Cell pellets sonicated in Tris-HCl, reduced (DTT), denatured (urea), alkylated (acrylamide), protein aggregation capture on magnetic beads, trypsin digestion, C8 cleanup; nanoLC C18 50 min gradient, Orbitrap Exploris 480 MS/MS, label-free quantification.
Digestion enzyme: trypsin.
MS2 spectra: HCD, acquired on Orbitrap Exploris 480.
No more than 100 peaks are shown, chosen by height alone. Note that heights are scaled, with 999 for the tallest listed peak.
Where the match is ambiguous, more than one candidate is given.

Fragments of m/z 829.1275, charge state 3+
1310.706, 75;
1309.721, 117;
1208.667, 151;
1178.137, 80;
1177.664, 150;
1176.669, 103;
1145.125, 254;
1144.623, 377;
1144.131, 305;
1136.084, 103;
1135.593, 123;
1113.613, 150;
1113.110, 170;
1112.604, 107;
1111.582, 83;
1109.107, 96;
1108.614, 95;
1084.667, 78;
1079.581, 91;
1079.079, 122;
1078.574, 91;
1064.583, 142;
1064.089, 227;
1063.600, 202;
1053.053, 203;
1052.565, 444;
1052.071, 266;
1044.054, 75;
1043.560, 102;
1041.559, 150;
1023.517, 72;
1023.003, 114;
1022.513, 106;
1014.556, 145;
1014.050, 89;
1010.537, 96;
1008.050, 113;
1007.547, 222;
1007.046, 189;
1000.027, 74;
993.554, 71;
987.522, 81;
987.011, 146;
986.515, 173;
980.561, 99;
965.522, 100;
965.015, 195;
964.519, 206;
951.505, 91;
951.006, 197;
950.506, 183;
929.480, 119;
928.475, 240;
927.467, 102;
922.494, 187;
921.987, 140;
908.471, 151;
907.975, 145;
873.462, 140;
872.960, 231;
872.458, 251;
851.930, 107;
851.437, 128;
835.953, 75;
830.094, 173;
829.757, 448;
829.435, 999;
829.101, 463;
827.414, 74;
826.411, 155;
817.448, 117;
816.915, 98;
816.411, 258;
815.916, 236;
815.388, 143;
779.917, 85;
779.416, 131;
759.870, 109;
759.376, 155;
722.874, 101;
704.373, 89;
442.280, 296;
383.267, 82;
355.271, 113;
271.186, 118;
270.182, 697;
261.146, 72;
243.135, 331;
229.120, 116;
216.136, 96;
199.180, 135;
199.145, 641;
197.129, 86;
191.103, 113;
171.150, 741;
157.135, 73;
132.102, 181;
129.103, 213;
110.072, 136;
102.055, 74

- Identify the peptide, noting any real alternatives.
  VVALPTRDQIDTPVQEHLIVEL
Estimated confidence: 0.99

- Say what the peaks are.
  m/z 171.150: a2
m/z 270.182: b3
m/z 199.145: b2
m/z 1052.565: y18++ M+1
m/z 1144.623: y20++ M+1
m/z 243.135: y2-H2O
m/z 1144.131: y20++
m/z 1052.071: y18++
m/z 1145.125: y20++ M+2
m/z 1007.547: b18++ M+1
m/z 1063.600: b19++
m/z 951.006: b17++ M+1
m/z 1007.046: b18++
m/z 950.506: b17++
m/z 132.102: y1
m/z 1113.110: b20++
m/z 1208.667: b11
m/z 1113.613: b20++ M+1
m/z 1177.664: b21++
m/z 110.072: imm(H)
m/z 1135.593: y20-NH3++
m/z 271.186: b3 M+1
m/z 1309.721: b12
m/z 817.448: b15++
m/z 1008.050: b18++ M+2
m/z 355.271: a4
m/z 1176.669: y10
m/z 1043.560: y18-NH3++
m/z 980.561: b9
m/z 1109.107: y19++ M+1
m/z 1108.614: y19++
m/z 951.505: b17++ M+2
m/z 704.373: int. PVQEHL
m/z 383.267: b4
m/z 1044.054: y18-NH3++ M+1
m/z 102.055: imm(E)
m/z 261.146: y2